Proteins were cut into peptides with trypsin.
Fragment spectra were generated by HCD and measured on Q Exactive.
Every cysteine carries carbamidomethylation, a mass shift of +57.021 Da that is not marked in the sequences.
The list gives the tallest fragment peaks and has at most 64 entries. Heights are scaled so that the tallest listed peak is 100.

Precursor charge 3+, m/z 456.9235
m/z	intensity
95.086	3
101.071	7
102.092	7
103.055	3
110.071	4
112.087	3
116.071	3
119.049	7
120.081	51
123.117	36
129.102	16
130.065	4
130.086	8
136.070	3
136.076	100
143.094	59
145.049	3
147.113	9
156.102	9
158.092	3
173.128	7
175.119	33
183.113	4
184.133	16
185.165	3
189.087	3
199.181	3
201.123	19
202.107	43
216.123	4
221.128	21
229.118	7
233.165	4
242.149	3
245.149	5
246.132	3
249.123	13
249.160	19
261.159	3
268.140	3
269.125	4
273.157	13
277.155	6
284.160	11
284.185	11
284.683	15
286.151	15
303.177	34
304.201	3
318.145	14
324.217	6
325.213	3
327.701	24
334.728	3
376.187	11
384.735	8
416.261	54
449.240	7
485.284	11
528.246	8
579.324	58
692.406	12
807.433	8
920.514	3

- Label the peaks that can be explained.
  m/z 175.119: y1
m/z 303.177: y2
m/z 416.261: y3
m/z 579.324: y4
m/z 692.406: y5
m/z 807.433: y6
m/z 920.514: y7
m/z 201.123: b2
m/z 449.240: b4
m/z 158.092: y1-NH3
m/z 286.151: y2-NH3
m/z 183.113: b2-H2O
m/z 284.160: b3-H2O
m/z 173.128: a2
m/z 189.087: internal-ST
m/z 221.128: internal-TF-CO
m/z 229.118: internal-LD
m/z 233.165: internal-FL-CO
m/z 242.149: internal-IQ
m/z 249.123: internal-TF
m/z 249.160: internal-IY-CO
m/z 261.159: internal-FL
m/z 277.155: internal-IY
m/z 376.187: internal-FLD
m/z 101.071: immonium Q
m/z 112.087: immonium R-NH3
m/z 120.081: immonium F
m/z 136.076: immonium Y

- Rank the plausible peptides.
  1) ISTFLDIYIQR: very high, 99%

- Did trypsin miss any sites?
  No missed sites.

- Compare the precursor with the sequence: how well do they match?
  Error in ppm: +2.7 (calculated m/z 456.9222).

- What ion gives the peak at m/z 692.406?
  m/z 692.406 is labelled y5, which refers to the last 5 residues (IYIQR), charge 1+.